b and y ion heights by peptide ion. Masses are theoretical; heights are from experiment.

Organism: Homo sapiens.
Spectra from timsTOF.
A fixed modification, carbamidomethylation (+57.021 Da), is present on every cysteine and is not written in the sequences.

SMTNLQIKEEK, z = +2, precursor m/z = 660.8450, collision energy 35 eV
219.080	455	b2
276.155	120	y2
320.127	999	b3
405.198	303	y3
434.170	544	b4
533.293	586	y4
547.254	711	b5
646.377	675	y5
675.313	194	b6
774.436	800	y6
788.397	497	b7
887.520	392	y7
916.492	319	b8
1001.563	774	y8
1045.535	199	b9
1102.610	366	y9
1174.577	319	b10

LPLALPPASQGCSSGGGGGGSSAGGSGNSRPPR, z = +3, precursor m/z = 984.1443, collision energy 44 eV
324.228	290	b3
395.265	442	b4
508.349	644	b5
605.402	282	b6
984.497	811	y10
1222.042	999	y28++
1370.644	514	y31++

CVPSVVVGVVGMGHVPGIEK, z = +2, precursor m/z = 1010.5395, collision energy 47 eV
543.260	947	b5
543.314	628	y5
642.328	340	b6
642.382	773	y6
741.396	536	b7
897.486	999	b9
1279.683	608	y13
1378.751	433	y14

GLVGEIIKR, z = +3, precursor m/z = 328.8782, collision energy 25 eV
303.214	261	y2
358.227	654	y6++
407.761	612	y7++
416.298	649	y3
529.382	999	y4
658.425	293	y5
715.446	899	y6
814.515	173	y7

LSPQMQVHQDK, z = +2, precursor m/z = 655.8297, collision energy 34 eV
426.235	694	b4
527.257	380	y4
557.275	685	b5
626.326	809	y5
754.384	380	y6
784.402	553	b7
885.425	999	y7
1013.483	223	y8
1110.536	264	y9
1164.547	289	b10